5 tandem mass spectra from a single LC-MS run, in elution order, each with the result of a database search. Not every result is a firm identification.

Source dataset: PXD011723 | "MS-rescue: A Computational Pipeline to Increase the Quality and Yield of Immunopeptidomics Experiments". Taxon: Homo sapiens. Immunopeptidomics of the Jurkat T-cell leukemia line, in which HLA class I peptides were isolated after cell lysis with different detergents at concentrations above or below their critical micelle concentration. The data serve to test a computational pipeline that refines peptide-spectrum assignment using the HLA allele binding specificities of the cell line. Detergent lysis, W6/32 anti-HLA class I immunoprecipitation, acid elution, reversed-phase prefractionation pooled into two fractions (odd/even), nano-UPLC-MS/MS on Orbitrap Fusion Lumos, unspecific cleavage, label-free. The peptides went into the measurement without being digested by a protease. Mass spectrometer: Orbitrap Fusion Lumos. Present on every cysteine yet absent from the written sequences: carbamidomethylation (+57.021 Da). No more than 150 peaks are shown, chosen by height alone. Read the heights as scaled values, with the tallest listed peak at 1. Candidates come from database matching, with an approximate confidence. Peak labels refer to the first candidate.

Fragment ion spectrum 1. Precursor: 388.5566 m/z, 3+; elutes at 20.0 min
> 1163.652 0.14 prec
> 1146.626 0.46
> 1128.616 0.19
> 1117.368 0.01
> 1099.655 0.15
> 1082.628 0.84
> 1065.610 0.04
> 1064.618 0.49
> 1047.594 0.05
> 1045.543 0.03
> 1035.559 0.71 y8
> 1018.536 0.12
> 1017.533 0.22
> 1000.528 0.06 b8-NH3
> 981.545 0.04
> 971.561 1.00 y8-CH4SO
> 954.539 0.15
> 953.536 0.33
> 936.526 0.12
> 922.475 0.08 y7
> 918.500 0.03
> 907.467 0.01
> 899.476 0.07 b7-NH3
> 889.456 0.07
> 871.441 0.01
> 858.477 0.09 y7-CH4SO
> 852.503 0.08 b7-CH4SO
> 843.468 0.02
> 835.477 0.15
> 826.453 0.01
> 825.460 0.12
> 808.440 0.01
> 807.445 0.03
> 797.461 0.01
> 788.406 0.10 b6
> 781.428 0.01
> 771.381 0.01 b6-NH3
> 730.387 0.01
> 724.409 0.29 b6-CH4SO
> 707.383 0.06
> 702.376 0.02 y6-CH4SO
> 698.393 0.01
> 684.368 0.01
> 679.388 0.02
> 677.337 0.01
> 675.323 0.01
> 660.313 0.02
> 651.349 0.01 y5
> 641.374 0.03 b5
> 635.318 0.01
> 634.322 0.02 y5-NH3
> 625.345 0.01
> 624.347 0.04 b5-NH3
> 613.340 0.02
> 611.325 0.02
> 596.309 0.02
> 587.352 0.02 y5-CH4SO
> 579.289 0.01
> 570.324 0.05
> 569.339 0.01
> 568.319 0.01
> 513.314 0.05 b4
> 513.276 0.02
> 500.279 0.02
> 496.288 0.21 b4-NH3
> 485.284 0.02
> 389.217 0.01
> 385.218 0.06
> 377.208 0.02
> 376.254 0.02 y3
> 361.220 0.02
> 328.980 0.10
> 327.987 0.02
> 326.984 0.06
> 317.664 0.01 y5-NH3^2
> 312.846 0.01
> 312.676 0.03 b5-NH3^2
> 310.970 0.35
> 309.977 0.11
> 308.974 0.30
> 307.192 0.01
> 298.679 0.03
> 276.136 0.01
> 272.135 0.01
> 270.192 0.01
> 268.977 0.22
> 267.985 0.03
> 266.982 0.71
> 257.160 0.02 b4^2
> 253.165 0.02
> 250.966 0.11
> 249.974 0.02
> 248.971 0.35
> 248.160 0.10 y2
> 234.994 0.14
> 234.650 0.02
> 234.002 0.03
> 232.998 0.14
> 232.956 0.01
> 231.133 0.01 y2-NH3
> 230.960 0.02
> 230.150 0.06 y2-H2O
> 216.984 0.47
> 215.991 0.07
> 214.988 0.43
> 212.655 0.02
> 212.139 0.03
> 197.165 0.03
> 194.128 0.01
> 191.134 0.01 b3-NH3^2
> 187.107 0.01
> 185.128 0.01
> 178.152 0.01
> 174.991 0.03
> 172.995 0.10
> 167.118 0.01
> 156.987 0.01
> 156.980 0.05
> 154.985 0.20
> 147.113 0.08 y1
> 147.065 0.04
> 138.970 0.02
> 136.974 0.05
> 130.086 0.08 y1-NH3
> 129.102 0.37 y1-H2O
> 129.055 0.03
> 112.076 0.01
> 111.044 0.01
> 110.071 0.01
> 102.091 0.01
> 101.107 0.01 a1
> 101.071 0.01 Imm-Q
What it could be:
#1 KLRDQM[+15.9949]KTK	99%
Modified residues: oxidation on M6 | Theoretical neutral mass: 1162.6492 Da | Residues whose order the peaks leave open: R3-D4

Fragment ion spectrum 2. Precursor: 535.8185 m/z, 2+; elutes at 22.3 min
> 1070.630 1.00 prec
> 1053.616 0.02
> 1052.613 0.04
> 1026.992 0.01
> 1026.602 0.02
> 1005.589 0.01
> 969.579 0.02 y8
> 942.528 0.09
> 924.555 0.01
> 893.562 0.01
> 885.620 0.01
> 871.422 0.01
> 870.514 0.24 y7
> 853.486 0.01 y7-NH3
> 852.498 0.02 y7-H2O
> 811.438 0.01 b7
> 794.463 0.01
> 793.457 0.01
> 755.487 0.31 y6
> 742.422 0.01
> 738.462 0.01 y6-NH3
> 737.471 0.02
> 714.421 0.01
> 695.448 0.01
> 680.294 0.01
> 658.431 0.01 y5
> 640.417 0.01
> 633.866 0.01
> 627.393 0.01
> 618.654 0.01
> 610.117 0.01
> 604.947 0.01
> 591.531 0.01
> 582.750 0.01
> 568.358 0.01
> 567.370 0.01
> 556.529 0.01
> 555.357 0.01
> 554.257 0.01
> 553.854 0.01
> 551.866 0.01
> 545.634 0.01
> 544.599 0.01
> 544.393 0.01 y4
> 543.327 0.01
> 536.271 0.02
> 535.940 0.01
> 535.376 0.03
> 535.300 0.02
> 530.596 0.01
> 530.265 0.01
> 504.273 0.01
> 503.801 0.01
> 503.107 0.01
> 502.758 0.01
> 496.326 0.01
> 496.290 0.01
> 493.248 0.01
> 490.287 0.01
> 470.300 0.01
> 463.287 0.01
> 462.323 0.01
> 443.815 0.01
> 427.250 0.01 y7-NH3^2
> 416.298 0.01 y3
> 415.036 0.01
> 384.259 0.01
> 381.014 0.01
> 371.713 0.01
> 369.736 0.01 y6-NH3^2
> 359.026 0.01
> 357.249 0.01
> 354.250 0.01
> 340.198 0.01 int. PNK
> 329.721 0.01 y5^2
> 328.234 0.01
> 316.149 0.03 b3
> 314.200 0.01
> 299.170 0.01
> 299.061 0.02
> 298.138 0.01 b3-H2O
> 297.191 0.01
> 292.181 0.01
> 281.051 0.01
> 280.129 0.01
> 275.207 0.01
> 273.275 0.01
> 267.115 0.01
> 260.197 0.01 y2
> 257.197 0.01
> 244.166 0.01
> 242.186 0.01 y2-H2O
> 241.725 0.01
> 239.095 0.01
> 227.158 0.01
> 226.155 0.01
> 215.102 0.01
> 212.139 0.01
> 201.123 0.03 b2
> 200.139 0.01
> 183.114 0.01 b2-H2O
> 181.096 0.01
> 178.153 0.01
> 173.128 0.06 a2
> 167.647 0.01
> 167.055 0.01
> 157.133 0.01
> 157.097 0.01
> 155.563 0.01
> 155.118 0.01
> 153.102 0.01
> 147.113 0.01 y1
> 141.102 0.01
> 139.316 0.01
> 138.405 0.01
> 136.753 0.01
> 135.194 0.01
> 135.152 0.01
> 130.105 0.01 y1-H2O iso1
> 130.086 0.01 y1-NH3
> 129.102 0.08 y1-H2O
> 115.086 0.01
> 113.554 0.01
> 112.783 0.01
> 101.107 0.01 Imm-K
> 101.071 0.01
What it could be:
#1 TVDPNKRLK	90%
Modified residues: none | Theoretical neutral mass: 1069.6244 Da | Residues whose order the peaks leave open: none

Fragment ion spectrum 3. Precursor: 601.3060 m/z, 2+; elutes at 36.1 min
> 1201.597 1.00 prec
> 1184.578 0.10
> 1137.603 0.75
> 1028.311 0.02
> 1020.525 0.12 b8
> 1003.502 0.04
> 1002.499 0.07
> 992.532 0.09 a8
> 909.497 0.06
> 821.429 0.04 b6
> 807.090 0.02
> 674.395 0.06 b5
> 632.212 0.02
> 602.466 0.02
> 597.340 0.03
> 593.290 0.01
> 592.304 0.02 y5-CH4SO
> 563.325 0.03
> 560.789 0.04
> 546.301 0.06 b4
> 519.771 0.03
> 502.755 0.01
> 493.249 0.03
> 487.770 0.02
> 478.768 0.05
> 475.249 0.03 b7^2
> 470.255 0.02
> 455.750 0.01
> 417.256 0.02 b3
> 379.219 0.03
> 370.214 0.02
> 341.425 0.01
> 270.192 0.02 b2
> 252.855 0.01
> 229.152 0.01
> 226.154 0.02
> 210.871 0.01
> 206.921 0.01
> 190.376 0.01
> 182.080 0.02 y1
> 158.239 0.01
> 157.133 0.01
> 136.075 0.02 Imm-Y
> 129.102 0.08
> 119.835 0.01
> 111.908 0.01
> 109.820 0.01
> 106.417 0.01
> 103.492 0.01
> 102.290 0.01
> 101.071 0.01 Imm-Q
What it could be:
#1 RLFEKM[+15.9949]QAY	99%
Modified residues: oxidation on M6 | Theoretical neutral mass: 1200.5961 Da | Residues whose order the peaks leave open: R1-L2

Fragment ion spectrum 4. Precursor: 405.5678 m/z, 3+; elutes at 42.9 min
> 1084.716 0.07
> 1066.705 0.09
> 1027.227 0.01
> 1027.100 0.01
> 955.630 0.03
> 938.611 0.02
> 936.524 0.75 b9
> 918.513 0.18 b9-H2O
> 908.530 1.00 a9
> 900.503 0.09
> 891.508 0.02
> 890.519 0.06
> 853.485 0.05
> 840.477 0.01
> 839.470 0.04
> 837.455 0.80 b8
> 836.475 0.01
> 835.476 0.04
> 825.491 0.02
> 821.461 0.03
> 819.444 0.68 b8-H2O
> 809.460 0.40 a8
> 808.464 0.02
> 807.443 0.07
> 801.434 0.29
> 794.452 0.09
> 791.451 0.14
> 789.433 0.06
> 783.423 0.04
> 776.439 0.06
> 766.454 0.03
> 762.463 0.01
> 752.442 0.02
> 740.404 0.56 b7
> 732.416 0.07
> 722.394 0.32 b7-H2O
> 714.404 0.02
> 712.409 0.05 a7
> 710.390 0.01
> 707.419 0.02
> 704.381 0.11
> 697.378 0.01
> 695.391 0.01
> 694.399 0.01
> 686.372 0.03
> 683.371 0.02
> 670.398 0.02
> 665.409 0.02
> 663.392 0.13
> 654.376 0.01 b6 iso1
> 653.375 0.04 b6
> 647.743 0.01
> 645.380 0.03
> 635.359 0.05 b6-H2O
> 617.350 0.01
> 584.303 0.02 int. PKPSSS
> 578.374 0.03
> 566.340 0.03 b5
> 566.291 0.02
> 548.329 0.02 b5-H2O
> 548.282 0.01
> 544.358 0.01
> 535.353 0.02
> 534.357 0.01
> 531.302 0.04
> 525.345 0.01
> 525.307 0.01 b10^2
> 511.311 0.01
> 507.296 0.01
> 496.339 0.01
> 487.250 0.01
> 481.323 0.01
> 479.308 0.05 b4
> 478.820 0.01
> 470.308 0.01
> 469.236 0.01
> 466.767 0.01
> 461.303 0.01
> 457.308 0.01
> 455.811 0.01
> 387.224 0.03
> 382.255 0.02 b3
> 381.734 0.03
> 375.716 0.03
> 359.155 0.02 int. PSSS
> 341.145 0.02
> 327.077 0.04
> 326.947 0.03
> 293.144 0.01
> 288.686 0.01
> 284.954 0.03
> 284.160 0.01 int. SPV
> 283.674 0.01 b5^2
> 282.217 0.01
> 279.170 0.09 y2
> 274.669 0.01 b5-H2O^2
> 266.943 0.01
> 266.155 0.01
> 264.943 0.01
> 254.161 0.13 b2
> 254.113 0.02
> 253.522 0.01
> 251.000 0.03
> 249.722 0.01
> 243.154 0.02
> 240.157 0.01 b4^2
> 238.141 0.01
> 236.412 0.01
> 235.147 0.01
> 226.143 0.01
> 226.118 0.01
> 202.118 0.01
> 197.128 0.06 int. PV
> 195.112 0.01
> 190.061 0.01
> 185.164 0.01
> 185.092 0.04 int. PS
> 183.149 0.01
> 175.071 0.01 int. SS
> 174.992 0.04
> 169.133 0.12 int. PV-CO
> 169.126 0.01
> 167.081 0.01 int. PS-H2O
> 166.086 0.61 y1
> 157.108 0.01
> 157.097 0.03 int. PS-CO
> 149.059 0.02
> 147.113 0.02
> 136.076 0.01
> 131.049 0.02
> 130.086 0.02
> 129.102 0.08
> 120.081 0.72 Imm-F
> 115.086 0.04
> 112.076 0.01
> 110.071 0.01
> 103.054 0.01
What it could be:
#1 RPKPSSSPVIF	99%
Modified residues: none | Theoretical neutral mass: 1213.6819 Da | Residues whose order the peaks leave open: R1-P2

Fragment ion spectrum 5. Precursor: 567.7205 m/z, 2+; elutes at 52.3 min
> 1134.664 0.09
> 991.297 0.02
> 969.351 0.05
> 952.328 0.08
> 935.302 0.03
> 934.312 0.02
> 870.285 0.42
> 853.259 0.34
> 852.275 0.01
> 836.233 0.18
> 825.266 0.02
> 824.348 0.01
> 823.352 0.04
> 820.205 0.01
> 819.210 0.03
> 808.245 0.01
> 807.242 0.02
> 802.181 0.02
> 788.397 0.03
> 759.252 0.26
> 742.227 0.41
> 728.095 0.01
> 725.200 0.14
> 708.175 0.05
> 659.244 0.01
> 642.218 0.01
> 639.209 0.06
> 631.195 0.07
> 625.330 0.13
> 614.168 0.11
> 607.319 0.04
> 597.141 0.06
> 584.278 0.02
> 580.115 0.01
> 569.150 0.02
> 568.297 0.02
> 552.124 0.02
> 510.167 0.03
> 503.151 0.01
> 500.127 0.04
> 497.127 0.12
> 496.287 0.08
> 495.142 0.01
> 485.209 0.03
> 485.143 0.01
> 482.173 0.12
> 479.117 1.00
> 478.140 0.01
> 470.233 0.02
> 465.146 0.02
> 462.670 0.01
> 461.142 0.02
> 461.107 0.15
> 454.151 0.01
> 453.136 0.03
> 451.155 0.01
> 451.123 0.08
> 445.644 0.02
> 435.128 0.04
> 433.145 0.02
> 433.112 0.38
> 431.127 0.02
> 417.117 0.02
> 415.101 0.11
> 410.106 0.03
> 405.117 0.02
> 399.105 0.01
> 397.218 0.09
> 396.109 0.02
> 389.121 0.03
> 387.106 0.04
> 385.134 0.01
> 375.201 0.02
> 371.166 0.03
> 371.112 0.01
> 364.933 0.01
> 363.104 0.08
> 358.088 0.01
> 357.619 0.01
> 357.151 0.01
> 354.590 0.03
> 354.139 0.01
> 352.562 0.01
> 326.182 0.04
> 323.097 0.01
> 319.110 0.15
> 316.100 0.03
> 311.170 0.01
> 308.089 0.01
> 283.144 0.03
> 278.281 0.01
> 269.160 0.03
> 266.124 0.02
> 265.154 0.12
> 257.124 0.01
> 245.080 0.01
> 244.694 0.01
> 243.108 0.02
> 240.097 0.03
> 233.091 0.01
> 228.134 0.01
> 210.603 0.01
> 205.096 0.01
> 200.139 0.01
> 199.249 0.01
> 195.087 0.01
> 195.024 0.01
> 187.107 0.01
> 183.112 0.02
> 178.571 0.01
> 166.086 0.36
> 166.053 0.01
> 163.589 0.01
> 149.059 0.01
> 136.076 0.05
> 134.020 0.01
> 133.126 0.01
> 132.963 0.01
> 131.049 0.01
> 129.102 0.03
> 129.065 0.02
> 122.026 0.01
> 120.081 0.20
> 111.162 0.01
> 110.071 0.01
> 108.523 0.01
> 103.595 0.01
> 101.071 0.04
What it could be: no reliable match